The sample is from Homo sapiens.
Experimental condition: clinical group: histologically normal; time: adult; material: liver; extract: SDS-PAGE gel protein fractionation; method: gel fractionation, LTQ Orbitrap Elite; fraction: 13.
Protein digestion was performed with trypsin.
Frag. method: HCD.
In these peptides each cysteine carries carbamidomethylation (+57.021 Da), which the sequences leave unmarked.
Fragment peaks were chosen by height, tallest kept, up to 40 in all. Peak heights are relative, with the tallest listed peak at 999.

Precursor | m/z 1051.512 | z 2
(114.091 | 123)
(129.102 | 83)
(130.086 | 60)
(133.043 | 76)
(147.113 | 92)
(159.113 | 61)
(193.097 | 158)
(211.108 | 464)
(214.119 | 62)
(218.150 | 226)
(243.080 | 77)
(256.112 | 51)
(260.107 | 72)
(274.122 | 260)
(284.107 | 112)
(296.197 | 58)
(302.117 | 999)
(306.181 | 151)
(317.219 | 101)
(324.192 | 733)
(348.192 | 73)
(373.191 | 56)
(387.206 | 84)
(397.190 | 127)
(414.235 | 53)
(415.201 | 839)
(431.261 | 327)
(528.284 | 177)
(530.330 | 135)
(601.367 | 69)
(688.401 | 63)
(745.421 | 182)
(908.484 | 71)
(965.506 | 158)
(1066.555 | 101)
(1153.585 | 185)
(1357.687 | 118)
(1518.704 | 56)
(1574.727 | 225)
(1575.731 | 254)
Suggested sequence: [+42.0106]-VCLIGCGFSTGYGSAVNVAK
Reliability: 0.99
Modified residues: acetylation on the N-terminus | Elemental formula: C91H144N24O29S2 | Bonds covered: 16 of 19 | Residues whose order the peaks leave open: V1-C2, G5-C6, G7-F8
Peaks accounted for: a1 114.091 | y1-H2O 129.102 | y1-NH3 130.086 | imm. C(cam) 133.043 | y1 147.113 | int. VN 214.119 | y2 218.150 | a2 274.122 | b2-H2O 284.107 | b2 302.117 | y3 317.219 | a3 387.206 | b3-H2O 397.190 | y4-NH3 414.235 | b3 415.201 | y4 431.261 | b4 528.284 | y5 530.330 | y6 601.367 | y7 688.401 | y8 745.421 | y9 908.484 | y10 965.506 | y11 1066.555 | y12 1153.585 | y14 1357.687 | y16 1574.727 | y16 isotope 1575.731